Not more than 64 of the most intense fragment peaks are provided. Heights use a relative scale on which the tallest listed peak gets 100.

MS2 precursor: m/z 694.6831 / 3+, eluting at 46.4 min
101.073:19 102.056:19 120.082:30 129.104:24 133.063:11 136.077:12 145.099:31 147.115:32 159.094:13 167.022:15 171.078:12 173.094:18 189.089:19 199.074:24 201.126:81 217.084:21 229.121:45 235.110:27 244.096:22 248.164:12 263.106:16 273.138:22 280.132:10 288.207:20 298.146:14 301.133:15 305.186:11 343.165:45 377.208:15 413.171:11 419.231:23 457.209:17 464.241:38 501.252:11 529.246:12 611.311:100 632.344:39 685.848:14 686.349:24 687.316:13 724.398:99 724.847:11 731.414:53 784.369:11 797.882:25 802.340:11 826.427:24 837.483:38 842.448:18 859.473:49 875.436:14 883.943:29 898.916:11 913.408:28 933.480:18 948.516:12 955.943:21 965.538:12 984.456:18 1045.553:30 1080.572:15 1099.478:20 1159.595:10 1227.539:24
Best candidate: ESVDTRNEADQLIFSTEK, high
Modified residues: none; Precursor mass error: +17.4 ppm; Intensity explained: 51%; Bonds covered: 11 of 17; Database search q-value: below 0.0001; Neutral mass: 2081.027 Da
Peak identities: imm(Q) (101.073); a1 (102.056); imm(F) (120.082); y1-H2O (129.104); y1 (147.115); a2 (189.089); b2-H2O (199.074); b2 (217.084); internal-FS (235.110); internal-NE (244.096); b3-H2O (298.146); y3 (377.208); b4-H2O (413.171); b8-H2O 2+ (457.209); y4 (464.241); y5 (611.311); y6 (724.398); b7-H2O (784.369); y14 2+ (826.427); y7 (837.483); y15-NH3 2+ (875.436); y15 2+ (883.943); b8-H2O (913.408); y16 2+ (933.480); y8-NH3 (948.516); y8 (965.538); b9-H2O (984.456); y9 (1080.572); b10-H2O (1099.478); b11-H2O (1227.539)

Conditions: Experimental condition: material: bacterial cells; medium: meat simulation medium; time: exponential growth phase. The digesting enzyme was trypsin. Spectra from Q Exactive HF-X, fragmentation method HCD.